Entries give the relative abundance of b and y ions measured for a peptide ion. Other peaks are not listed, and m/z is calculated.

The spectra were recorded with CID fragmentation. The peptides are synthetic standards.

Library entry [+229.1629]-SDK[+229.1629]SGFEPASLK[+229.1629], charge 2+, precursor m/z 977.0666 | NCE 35
[
317.202 : 2 b1+
376.276 : 21 y1+
432.229 : 11 b2+
489.360 : 7 y2+
540.808 : 3 b6++
576.392 : 13 y3+
605.329 : 4 b7++
647.429 : 3 y4+
653.856 : 2 b8++
689.374 : 4 b9++
732.890 : 7 b10++
744.482 : 70 y5+
761.456 : 100 y10++
789.487 : 10 b3+
818.969 : 9 y11++
873.524 : 8 y6+
876.519 : 9 b4+
933.541 : 21 b5+
1020.593 : 4 y7+
1077.614 : 14 y8+
1080.609 : 13 b6+
1164.646 : 10 y9+
1209.652 : 55 b7+
1377.741 : 10 b9+
1464.773 : 3 b10+
1521.904 : 12 y10+
1577.858 : 10 b11+
1636.931 : 1 y11+
]

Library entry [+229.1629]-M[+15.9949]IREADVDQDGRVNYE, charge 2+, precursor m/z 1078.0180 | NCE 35
[
737.358 : 100 y6+
738.354 : 25 b11++
852.385 : 6 y7+
922.960 : 6 b14++
961.497 : 44 b6+
980.443 : 62 y8+
1004.491 : 12 b15++
1060.566 : 19 b7+
1175.593 : 44 b8+
1194.539 : 62 y10+
1418.678 : 38 b10+
]

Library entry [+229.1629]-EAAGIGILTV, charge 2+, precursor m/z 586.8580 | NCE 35
[
219.134 : 32 y2+
332.218 : 27 y3+
359.213 : 18 b1+
430.250 : 5 b2+
501.287 : 27 b3+
502.324 : 27 y5+
558.308 : 27 b4+
671.393 : 36 b5+
672.429 : 18 y7+
728.414 : 14 b6+
814.503 : 14 y9+
841.498 : 100 b7+
954.582 : 86 b8+
]

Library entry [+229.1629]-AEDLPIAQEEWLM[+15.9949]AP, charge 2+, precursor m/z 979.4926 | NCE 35
[
334.143 : 8 y3+
430.250 : 4 b2+
447.227 : 12 y4+
545.277 : 24 b3+
658.361 : 100 b4+
755.414 : 8 b5+
762.349 : 4 y6+
868.498 : 56 b6+
891.392 : 16 y7+
939.535 : 36 b7+
1019.450 : 8 y8+
1067.593 : 48 b8+
1090.487 : 12 y9+
1196.636 : 20 b9+
1300.624 : 20 y11+
1325.679 : 36 b10+
1511.758 : 40 b11+
1624.842 : 28 b12+
]

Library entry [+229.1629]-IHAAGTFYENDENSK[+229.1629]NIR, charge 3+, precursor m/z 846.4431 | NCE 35
[
276.179 : 1 b3++
288.203 : 2 y2+
311.697 : 1 b4++
340.208 : 2 b5++
343.254 : 18 b1+
390.732 : 2 b6++
402.246 : 2 y3+
423.772 : 2 y5++
464.266 : 4 b7++
480.313 : 24 b2+
545.314 : 53 y7++
551.350 : 12 b3+
602.828 : 4 y8++
610.319 : 4 b9++
622.387 : 11 b4+
659.849 : 23 y9++
667.341 : 2 b10++
679.409 : 4 b5+
724.371 : 7 y10++
759.504 : 8 y4+
780.457 : 6 b6+
789.375 : 4 b12++
805.902 : 9 y11++
879.436 : 5 y12++
927.525 : 6 b7+
929.960 : 8 y13++
958.471 : 29 y14++
960.579 : 6 y6+
993.990 : 52 y15++
1029.508 : 52 y16++
1068.542 : 5 b15++
1089.621 : 32 y7+
1090.588 : 12 b8+
1098.038 : 100 y17++
1125.563 : 12 b16++
1182.105 : 17 b17++
1204.648 : 4 y8+
1219.631 : 9 b9+
1318.691 : 5 y9+
1333.674 : 2 b10+
1447.734 : 4 y10+
1448.701 : 18 b11+
1577.743 : 2 b12+
1610.797 : 3 y11+
1757.866 : 2 y12+
1986.972 : 1 y15+
]

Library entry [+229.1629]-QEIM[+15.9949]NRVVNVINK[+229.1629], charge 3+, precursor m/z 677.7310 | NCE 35
[
487.271 : 50 b2+
490.319 : 50 y2+
603.403 : 50 y3+
642.901 : 100 y9++
772.961 : 50 y11++
837.482 : 50 y12++
]

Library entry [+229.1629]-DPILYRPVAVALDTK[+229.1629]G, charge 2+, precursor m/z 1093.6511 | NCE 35
[
534.345 : 8 y3+
600.363 : 12 y10++
826.982 : 3 b13++
833.493 : 1 y6+
921.556 : 100 y15++
1056.135 : 1 b15++
1199.720 : 4 y10+
1652.957 : 4 b13+
1842.105 : 1 y15+
]

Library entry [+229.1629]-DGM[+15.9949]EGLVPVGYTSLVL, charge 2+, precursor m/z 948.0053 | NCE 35
[
345.197 : 2 b1+
532.334 : 2 y5+
549.254 : 1 b3+
678.297 : 6 b4+
735.318 : 3 b5+
752.419 : 7 y7+
848.402 : 100 b6+
1047.609 : 12 y10+
1143.592 : 20 b9+
1200.613 : 1 b10+
1363.677 : 4 b11+
1464.724 : 2 b12+
1551.756 : 1 b13+
]

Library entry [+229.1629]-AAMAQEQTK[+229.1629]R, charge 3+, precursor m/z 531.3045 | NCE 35
[
175.119 : 41 y1+
266.692 : 4 y2++
301.207 : 33 b1+
317.216 : 7 y3++
372.244 : 59 b2+
381.245 : 100 y4++
445.766 : 7 y5++
503.285 : 78 b3+
509.796 : 37 y6++
545.314 : 19 y7++
574.322 : 67 b4+
610.835 : 15 y8++
633.424 : 7 y3+
646.353 : 93 y9++
702.381 : 52 b5+
709.397 : 96 b9++
761.483 : 7 y4+
831.423 : 74 b6+
890.526 : 7 y5+
959.482 : 7 b7+
1089.621 : 4 y7+
]

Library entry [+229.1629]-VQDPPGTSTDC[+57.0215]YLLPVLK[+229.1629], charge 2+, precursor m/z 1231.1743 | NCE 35
[
376.276 : 4 y1+
457.297 : 6 b2+
489.360 : 6 y2+
572.324 : 100 b3+
669.377 : 1 b4+
675.389 : 2 y9++
685.481 : 41 y4+
798.565 : 9 y5+
823.451 : 1 b6+
911.649 : 3 y6+
924.499 : 3 b7+
945.516 : 14 y15++
1003.029 : 1 y16++
1011.531 : 1 b8+
1074.712 : 3 y7+
1234.743 : 7 y8+
1349.770 : 2 y9+
1387.636 : 1 b11+
1450.818 : 2 y10+
1537.850 : 3 y11+
1550.699 : 2 b12+
1663.783 : 5 b13+
1695.919 : 8 y13+
1776.868 : 15 b14+
1792.972 : 3 y14+
1873.920 : 1 b15+
1890.024 : 72 y15+
1972.989 : 2 b16+
]

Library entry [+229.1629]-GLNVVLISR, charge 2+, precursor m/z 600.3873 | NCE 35
[
175.119 : 14 y1+
244.663 : 2 y4++
262.151 : 4 y2+
287.192 : 17 b1+
343.732 : 19 y6++
375.235 : 9 y3+
400.276 : 29 b2+
457.295 : 4 y8++
488.319 : 21 y4+
514.319 : 34 b3+
587.388 : 42 y5+
613.387 : 77 b4+
686.456 : 22 y6+
712.456 : 90 b5+
800.499 : 29 y7+
825.540 : 100 b6+
913.583 : 17 y8+
938.624 : 42 b7+
1025.656 : 35 b8+
]

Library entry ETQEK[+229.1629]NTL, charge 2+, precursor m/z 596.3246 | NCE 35
[
231.098 : 3 b2+
233.150 : 5 y2+
347.193 : 6 y3+
359.156 : 6 b3+
417.250 : 1 y5++
423.232 : 5 b5++
480.253 : 12 b6++
481.279 : 31 y6++
488.199 : 8 b4+
530.777 : 100 b7++
531.803 : 5 y7++
704.450 : 15 y4+
833.493 : 13 y5+
845.457 : 18 b5+
959.500 : 10 b6+
961.552 : 8 y6+
]

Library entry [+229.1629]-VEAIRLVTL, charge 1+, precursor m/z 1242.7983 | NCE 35
[
458.281 : 40 b2+
529.318 : 36 b3+
601.403 : 10 y5+
642.402 : 40 b4+
714.487 : 6 y6+
785.524 : 100 y7+
798.503 : 53 b5+
911.588 : 48 b6+
914.567 : 7 y8+
1010.656 : 28 b7+
1111.704 : 81 b8+
]

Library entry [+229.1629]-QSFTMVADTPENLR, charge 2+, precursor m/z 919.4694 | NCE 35
[
358.229 : 5 b1+
402.246 : 6 y3+
445.261 : 5 b2+
531.289 : 3 y4+
592.329 : 7 b3+
628.341 : 9 y5+
693.377 : 9 b4+
729.389 : 100 y6+
824.417 : 17 b5+
844.416 : 7 y7+
923.486 : 7 b6+
994.523 : 9 b7+
1014.521 : 8 y9+
1109.550 : 99 b8+
1145.562 : 7 y10+
1210.598 : 11 b9+
1246.610 : 10 y11+
1393.678 : 6 y12+
1436.693 : 5 b11+
1480.710 : 12 y13+
1550.736 : 1 b12+
1663.820 : 4 b13+
]